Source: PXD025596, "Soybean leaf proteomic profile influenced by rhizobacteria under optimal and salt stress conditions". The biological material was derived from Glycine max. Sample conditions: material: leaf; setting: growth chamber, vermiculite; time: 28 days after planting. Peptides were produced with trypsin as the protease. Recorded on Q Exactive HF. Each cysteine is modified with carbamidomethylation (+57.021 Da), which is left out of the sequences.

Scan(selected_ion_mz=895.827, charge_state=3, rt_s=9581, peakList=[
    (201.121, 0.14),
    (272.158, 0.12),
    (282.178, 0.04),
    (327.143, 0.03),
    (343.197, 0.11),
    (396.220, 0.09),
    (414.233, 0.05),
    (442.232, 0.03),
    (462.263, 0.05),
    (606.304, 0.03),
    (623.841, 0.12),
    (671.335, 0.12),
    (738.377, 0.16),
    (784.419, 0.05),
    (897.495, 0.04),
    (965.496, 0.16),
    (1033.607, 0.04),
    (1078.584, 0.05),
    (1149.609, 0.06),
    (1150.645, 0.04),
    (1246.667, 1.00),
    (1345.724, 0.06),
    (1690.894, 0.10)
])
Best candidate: SLAAAGAEILVGTWVPALNIFESSLR [99%]
Mods: none; Monoisotopic mass: 2684.4538 Da; Intensity explained: 90%; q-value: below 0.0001; Neutral mass: 2684.459 Da
Explained peaks: 201.121: b_2 | 272.158: b_3 | 282.178: internal PAL | 343.197: b_4 | 396.220: b_5-H2O | 414.233: b_5 | 462.263: y_4 | 623.841: y_11²⁺ | 671.335: b_8 | 738.377: y_6 | 784.419: b_9 | 897.495: b_10 | 965.496: y_8 | 1078.584: y_9 | 1149.609: y_10 | 1246.667: y_11 | 1345.724: y_12